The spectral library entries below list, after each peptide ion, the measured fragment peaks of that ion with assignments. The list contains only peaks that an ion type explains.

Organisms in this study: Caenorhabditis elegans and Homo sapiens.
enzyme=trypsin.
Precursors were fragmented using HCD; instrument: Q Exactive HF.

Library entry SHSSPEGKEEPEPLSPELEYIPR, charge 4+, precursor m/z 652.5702
183.149 20 int. PL-CO
185.092 9 int. SP
199.107 42 int. PE-CO
201.123 17 int. LS
211.143 13 int. PL
215.139 79 int. EL-CO
225.097 100 b2
225.122 24 int. EL-H2O
227.102 82 int. PE
243.134 33 int. EL
255.144 26 y2-NH3
272.171 56 y2
280.165 12 int. PLS-H2O
294.120 11 b3-H2O
298.175 21 int. PLS
312.129 24 b3
314.133 21 int. SPE
324.154 10 int. PEP
340.187 16 int. EPL
354.166 23 int. ELE-H2O
372.177 11 int. ELE
381.152 18 b4-H2O
385.255 25 y3
399.160 16 b4
469.229 8 int. PELE
548.317 83 y4
647.781 13 b12 2+
670.299 11 int. PEGKEE
677.360 67 y5
790.445 69 y6
901.471 10 y7-H2O
919.487 25 y7
1016.542 49 y8
1068.455 12 b10
1103.570 17 y9
1294.557 11 b12
Confidence in the match: confident

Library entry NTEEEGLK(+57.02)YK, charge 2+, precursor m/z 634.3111
102.055 54 Imm-E
129.102 64 y1-H2O
130.086 32 y1-NH3
136.075 27 Imm-Y
147.113 68 y1
188.102 45 a2
198.087 27 b2-H2O
199.070 18 b2-NH3
216.098 100 b2
310.177 24 y2
327.128 23 b3-H2O
495.290 24 y3
665.394 34 y5
794.439 33 y6
923.483 27 y7
1052.531 19 y8
Confidence in the match: probable